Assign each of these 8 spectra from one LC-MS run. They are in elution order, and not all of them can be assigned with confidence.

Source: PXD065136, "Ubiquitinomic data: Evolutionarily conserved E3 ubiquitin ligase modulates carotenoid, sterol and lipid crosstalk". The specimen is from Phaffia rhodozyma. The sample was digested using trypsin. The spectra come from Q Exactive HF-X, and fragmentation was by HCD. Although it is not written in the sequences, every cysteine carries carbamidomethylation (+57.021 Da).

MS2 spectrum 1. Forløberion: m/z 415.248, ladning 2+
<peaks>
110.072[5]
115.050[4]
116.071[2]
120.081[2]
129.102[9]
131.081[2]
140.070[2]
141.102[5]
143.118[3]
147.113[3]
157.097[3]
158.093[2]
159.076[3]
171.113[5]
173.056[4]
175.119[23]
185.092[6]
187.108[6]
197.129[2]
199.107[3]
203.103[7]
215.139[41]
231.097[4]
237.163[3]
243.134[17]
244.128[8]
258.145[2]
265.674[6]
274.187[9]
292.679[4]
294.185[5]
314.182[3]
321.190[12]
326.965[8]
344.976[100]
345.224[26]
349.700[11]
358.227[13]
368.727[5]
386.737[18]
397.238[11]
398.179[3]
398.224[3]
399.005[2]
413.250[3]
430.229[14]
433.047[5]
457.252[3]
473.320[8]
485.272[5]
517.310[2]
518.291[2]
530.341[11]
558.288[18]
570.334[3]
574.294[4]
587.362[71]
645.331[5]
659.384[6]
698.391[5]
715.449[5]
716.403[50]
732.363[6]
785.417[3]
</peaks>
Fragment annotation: 175.119 -> y1 +R | 274.187 -> y2 +V | 345.224 -> y3 +A | 659.384 -> y7 | 386.737 -> y8²⁺ +L | 171.113 -> b2 +GL | 485.272 -> b6 | 158.093 -> y1-NH3 | 321.190 -> y7-H2O²⁺ | 143.118 -> a2
Putative peptide: GLIGSGAVR
Est. probability: 0.55
Other possibilities: IGSINGLR (0.15)
More than one peptide fits the precursor and some of the fragments.

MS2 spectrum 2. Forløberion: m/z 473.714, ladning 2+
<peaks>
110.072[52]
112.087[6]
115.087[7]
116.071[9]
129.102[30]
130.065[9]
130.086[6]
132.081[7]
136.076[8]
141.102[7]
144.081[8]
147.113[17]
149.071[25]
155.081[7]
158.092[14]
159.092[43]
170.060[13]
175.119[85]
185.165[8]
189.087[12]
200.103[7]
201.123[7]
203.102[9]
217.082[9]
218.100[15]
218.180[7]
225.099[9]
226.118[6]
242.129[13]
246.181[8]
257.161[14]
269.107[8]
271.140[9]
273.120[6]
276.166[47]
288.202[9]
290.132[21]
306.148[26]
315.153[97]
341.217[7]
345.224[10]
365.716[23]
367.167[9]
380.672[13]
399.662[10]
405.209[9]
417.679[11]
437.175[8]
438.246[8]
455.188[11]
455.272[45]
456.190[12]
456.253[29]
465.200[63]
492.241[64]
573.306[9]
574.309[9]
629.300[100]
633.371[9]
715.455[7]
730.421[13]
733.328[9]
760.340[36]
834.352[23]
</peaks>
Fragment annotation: 175.119 -> y1 +R | 276.166 -> y2 +T | 405.209 -> y3 +E | 492.241 -> y4 +S | 629.300 -> y5 +H | 315.153 -> y5²⁺ | 760.340 -> y6 +M | 380.672 -> y6²⁺ | 455.188 -> b3 +WMH | 158.092 -> y1-NH3 | 306.148 -> y5-H2O²⁺ | 437.175 -> b3-H2O | 290.132 -> a2 | 465.200 -> parent-NH3²⁺ | 189.087 -> internal-SE-CO | 217.082 -> internal-SE | 225.099 -> internal-HS | 269.107 -> internal-MH | 110.072 -> H immonium | 112.087 -> R-NH3 immonium | 159.092 -> W immonium
Putative peptide: WMHSETR
Est. probability: 0.95

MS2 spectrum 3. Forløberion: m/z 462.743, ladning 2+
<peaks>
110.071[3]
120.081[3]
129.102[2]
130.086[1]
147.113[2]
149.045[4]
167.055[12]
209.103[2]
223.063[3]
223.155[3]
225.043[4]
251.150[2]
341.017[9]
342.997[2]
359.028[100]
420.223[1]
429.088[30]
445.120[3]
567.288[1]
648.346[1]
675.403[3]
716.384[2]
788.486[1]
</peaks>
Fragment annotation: none
Putative peptide: unknown

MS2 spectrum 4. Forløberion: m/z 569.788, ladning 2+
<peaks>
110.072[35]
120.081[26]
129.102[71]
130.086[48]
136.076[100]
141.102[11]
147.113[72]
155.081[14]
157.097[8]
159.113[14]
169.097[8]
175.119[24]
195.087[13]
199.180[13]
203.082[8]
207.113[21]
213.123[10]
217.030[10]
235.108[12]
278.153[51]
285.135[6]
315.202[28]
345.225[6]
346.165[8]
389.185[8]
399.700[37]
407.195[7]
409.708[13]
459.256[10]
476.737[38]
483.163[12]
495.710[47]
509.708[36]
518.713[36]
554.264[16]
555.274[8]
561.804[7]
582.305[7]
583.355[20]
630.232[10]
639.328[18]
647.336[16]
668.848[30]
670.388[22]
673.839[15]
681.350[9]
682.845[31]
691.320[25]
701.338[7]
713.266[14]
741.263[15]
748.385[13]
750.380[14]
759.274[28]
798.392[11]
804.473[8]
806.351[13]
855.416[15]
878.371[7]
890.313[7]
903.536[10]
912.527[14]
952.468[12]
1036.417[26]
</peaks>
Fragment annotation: none
Putative peptide: no reliable match

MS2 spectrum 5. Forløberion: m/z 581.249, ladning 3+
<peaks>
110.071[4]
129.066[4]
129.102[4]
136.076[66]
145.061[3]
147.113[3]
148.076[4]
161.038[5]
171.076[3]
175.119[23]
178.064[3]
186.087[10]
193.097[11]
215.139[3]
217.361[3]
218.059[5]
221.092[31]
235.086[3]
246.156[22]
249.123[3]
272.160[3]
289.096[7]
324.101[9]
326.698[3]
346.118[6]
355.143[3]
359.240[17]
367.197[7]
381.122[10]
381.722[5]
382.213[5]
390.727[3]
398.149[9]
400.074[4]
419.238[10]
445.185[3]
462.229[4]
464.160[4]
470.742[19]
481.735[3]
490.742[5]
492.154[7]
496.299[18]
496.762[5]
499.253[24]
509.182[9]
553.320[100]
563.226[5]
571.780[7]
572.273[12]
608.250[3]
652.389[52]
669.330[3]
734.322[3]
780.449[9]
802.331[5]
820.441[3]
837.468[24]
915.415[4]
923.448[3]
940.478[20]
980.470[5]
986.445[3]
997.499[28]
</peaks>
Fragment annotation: none
Putative peptide: unidentified

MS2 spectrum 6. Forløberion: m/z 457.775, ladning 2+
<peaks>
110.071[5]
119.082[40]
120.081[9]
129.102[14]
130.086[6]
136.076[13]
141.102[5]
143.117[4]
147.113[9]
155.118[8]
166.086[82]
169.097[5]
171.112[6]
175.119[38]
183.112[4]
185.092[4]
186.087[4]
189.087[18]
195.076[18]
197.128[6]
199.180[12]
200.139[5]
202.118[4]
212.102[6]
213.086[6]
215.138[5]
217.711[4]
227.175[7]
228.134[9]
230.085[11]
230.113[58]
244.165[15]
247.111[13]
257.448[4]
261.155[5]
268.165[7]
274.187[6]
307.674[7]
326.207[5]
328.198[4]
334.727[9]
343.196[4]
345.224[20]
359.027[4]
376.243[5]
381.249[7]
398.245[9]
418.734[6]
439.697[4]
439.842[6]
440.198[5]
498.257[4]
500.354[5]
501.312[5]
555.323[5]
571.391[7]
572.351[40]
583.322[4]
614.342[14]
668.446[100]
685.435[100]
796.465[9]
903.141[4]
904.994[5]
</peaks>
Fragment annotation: 175.119 -> y1 +R | 274.187 -> y2 +V | 345.224 -> y3 +A | 572.351 -> y5 +NI | 685.435 -> y6 +L | 230.113 -> b2 +TQ | 343.196 -> b3 +L | 328.198 -> y3-NH3 | 555.323 -> y5-NH3 | 796.465 -> y7-NH3 | 212.102 -> b2-H2O | 213.086 -> b2-NH3 | 202.118 -> a2
Putative peptide: TQLNIAVR
Est. probability: 0.70

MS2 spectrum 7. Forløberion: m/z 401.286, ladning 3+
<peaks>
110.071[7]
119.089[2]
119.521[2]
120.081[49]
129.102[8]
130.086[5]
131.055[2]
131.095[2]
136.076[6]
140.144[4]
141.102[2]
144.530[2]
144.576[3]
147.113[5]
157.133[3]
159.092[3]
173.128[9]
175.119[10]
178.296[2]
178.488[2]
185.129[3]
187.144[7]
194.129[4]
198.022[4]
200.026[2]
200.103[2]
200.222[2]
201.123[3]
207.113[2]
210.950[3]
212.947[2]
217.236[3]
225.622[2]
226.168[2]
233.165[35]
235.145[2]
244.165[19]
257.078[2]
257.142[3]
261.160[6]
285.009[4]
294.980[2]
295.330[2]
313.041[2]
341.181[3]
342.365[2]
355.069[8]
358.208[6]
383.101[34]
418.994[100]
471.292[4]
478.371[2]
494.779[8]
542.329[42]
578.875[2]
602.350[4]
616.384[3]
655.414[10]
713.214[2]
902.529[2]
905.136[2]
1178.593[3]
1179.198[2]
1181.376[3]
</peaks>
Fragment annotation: none
Putative peptide: no peptide assigned

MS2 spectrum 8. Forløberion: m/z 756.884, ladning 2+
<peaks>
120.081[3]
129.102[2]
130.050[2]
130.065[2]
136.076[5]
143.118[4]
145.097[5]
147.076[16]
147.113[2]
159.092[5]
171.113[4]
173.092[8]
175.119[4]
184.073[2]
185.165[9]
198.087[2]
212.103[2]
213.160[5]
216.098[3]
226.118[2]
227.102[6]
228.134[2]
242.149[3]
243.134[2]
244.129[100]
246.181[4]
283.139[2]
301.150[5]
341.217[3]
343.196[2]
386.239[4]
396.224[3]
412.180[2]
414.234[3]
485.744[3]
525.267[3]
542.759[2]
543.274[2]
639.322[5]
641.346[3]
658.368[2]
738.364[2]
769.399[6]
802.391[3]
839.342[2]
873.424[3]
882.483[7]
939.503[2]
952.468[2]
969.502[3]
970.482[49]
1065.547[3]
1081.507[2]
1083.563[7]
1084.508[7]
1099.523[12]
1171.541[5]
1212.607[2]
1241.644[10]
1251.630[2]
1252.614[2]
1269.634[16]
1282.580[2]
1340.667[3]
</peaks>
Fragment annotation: 175.119 -> y1 +R | 639.322 -> y5 | 802.391 -> y6 +Y | 873.424 -> y7 +A | 970.482 -> y8 +P | 485.744 -> y8²⁺ | 1099.523 -> y9 +E | 1212.607 -> y10 +L | 1269.634 -> y11 +G | 1340.667 -> y12 +A | 173.092 -> b2 +TA | 244.129 -> b3 +A | 301.150 -> b4 +G | 414.234 -> b5 +L | 543.274 -> b6 +E | 952.468 -> y8-H2O | 1081.507 -> y9-H2O | 226.118 -> b3-H2O | 283.139 -> b4-H2O | 396.224 -> b5-H2O | 525.267 -> b6-H2O | 145.097 -> a2 | 386.239 -> a5 | 143.118 -> internal-GL-CO | 171.113 -> internal-GL | 227.102 -> internal-EP | 242.149 -> internal-AGL | 243.134 -> internal-LE | 120.081 -> F immonium | 136.076 -> Y immonium
Putative peptide: TAAGLEPAYSFMVR
Est. probability: 0.90